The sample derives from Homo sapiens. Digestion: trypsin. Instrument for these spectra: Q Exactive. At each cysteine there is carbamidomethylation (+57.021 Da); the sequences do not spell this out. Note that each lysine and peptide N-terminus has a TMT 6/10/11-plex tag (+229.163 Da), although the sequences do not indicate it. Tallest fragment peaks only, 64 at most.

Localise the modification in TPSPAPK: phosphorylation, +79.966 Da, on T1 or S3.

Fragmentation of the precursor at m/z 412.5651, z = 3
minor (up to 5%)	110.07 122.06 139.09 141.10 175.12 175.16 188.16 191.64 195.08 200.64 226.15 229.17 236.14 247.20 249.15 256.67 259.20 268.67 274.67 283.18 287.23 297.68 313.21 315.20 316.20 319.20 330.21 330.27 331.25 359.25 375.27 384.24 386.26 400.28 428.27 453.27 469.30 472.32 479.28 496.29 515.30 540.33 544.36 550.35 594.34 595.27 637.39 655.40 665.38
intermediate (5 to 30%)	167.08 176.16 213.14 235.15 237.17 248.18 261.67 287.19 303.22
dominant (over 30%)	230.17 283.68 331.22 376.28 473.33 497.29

The modification is located at S3, i.e. TPS(+79.97)PAPK. Judged by b1 at 331.22 and b2 at 428.27, the fit is to S3 and not to T1.

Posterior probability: 0.99
Peaks accounted for: whole tag (230.17), y2^2 (237.17), a1 (303.22), b1 (331.22), y1-NH3 (359.25), y1 (376.28), a2 (400.28), b2 (428.27), y2 (473.33), b3-H3PO4 (497.29), y3 (544.36), b4-H3PO4 (594.34), b3 (595.27), b5-H3PO4 (665.38)